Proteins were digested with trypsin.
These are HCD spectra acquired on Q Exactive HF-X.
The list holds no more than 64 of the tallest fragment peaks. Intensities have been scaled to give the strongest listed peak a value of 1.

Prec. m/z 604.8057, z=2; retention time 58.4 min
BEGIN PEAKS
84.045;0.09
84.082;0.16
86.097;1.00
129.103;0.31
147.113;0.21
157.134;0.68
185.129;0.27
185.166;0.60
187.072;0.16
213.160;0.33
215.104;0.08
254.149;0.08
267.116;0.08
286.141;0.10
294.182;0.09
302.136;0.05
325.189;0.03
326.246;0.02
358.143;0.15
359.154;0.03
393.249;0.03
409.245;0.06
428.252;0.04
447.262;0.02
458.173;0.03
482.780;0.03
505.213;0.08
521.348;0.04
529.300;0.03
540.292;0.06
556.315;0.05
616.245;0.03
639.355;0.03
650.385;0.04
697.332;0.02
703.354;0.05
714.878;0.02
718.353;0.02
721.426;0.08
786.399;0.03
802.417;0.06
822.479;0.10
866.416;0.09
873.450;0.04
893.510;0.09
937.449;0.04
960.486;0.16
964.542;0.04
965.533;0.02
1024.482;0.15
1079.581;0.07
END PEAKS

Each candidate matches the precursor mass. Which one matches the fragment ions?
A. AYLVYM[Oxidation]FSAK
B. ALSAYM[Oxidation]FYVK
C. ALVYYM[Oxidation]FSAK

B, sequence ALSAYM[Oxidation]FYVK. Ion types: b and y; matched: 2 for A, 8 for B and 4 for C.

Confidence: firm
Assigned peaks: 84.082 Imm-K-NH3 | 86.097 Imm-L/I | 129.103 y1-H2O | 147.113 y1 | 157.134 a2 | 185.129 b2 | 254.149 b3-H2O | 325.189 b4-H2O | 409.245 y3 | 458.173 int YM[Oxidation]F | 556.315 y4 | 639.355 y5-CH4SO | 703.354 y5 | 802.417 y6-CH4SO | 866.416 y6 | 873.450 y7-CH4SO | 937.449 y7 | 960.486 y8-CH4SO | 1024.482 y8